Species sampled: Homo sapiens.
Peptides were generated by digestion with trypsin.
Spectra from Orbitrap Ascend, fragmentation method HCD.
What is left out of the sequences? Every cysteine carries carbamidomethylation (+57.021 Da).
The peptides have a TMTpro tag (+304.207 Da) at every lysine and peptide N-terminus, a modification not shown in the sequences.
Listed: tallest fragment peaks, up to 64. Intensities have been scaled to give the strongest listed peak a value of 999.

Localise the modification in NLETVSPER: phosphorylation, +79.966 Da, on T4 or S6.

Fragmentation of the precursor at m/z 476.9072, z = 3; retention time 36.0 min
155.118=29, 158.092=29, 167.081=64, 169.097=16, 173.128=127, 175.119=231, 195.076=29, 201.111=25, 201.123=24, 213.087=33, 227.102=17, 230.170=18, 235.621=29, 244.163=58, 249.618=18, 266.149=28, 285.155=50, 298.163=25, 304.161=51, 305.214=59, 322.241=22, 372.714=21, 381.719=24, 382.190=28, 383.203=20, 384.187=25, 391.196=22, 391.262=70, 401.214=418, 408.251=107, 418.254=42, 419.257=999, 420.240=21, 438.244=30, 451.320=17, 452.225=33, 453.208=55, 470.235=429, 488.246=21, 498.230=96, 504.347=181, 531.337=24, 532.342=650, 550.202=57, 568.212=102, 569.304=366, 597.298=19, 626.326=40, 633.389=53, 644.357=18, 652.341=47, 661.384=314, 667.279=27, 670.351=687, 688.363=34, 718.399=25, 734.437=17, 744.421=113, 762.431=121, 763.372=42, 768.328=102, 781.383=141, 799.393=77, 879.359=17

The location is S6: NLETVS(+79.97)PER. Ion(s) y(4) at 568.212, y(5) at 667.279 and b(4) at 762.431: match for S6, no match for T4.

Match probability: 99%
What each peak is: 158.09 -> y(1)-17 | 173.13 -> internal TV-28 | 175.12 -> y(1) | 201.11 -> y(3)^2 | 201.12 -> internal TV | 227.10 -> internal PE | 235.62 -> y(4)-98^2 | 285.16 -> y(5)-98^2 | 304.16 -> y(2) | 305.21 -> whole tag | 383.20 -> y(3)-18 | 384.19 -> y(3)-17 | 391.26 -> a(1) | 401.21 -> y(3) | 419.26 -> b(1) | 470.24 -> y(4)-98 | 504.35 -> a(2) | 532.34 -> b(2) | 550.20 -> y(4)-18 | 568.21 -> y(4) | 569.30 -> y(5)-98 | 633.39 -> a(3) | 644.36 -> b(3)-17 | 661.38 -> b(3) | 667.28 -> y(5) | 670.35 -> y(6)-98 | 734.44 -> a(4) | 744.42 -> b(4)-18 | 762.43 -> b(4) | 768.33 -> y(6) | 799.39 -> y(7)-98 | 879.36 -> y(7)-18